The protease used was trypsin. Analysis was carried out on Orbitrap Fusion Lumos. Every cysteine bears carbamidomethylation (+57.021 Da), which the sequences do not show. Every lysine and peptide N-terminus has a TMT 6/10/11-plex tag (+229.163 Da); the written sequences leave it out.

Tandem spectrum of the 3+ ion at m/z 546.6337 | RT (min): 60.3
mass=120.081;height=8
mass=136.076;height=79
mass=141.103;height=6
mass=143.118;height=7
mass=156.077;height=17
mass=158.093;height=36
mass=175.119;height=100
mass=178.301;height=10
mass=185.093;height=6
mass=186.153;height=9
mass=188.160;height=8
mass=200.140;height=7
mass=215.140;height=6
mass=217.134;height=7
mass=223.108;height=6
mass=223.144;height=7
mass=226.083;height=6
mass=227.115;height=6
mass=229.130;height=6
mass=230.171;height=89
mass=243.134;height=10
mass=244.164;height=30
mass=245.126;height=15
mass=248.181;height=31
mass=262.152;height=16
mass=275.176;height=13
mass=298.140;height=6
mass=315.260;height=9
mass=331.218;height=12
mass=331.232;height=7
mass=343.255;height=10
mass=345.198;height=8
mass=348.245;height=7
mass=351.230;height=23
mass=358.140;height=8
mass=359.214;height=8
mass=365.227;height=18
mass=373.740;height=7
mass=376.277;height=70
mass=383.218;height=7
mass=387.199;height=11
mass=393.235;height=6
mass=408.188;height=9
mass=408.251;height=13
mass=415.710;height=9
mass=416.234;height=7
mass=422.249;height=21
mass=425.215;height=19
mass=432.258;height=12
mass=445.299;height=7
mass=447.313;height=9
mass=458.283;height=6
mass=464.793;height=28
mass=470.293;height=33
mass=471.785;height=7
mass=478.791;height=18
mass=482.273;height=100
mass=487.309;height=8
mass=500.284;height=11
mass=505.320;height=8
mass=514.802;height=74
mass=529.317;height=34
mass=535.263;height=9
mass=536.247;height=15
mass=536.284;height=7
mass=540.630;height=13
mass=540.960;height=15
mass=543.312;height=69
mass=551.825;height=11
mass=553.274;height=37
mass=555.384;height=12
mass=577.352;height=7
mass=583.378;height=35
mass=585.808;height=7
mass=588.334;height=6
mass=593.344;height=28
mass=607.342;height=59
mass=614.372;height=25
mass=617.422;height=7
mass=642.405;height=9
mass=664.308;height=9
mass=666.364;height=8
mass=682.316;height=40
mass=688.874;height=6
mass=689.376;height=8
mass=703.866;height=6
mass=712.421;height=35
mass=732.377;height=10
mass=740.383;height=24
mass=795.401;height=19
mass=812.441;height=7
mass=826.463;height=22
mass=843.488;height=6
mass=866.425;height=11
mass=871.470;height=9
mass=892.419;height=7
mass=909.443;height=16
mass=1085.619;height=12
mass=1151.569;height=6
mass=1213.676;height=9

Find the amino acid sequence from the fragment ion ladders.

Precursor m/z 546.6337 at 3+ works out to 1636.879 Da neutral mass.

y ladder, starting at 19.018 for water plus a proton, read from the C-terminus:
y1 175.119: +156.101 = R
y2 262.152: +87.033 = S
y3 425.215: +163.063 = Y
y4 553.274: +128.059 = Q
y5 682.316: +129.042 = E
y6 795.401: +113.085 = L/I
y7 909.443: +114.042 = N
y9 1151.569: +242.126 = a mass that would fit E + L/I
Final y -> MH+: 486.32 = a mass that would fit R + T, after taking off the terminal +229.16

Reading from the N-terminal end, the b series starts at a proton (1.007):
b1 331.218: +330.211 = T with the terminal +229.16
b(n) 843.488: +512.270 = a gap (residues unknown)
b(n) 1085.619: +242.131 = a mass that would fit E + L/I
b(n) 1213.676: +128.057 = Q
Final b -> MH+ less water: 406.20 = a gap (residues unknown)

The complement of y 1151.569 lies 156.11 from b 331.218: R

Together the steps give TR<gap 242.126>NLEQYSR, with each open stretch written as its mass. L stands for leucine or isoleucine, which have the same mass.

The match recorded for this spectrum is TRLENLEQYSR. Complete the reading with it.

- LE: calculated 242.127, observed 242.126
Calculated mass 1636.874 Da; observed 1636.879 Da.

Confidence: almost certain
Peaks accounted for: {"136.076": "imm(Y)", "158.093": "y1-NH3", "175.119": "y1", "215.140": "int. LE-CO", "230.171": "cleaved tag", "243.134": "int. LE", "244.164": "b2++", "245.126": "y2-NH3", "262.152": "y2", "331.218": "b1", "365.227": "b4++", "408.188": "y3-NH3", "422.249": "b5++", "425.215": "y3", "470.293": "b2-NH3", "478.791": "b6++", "535.263": "y4-H2O", "536.247": "y4-NH3", "540.630": "precursor-H2O+++", "540.960": "precursor-NH3+++", "543.312": "b7++", "553.274": "y4", "583.378": "b3-NH3", "607.342": "b8++", "664.308": "y5-H2O", "682.316": "y5", "688.874": "b9++", "689.376": "b9++ iso1", "712.421": "b4-NH3", "795.401": "y6", "826.463": "b5-NH3", "843.488": "b5", "892.419": "y7-NH3", "909.443": "y7", "1085.619": "b7", "1151.569": "y9", "1213.676": "b8"}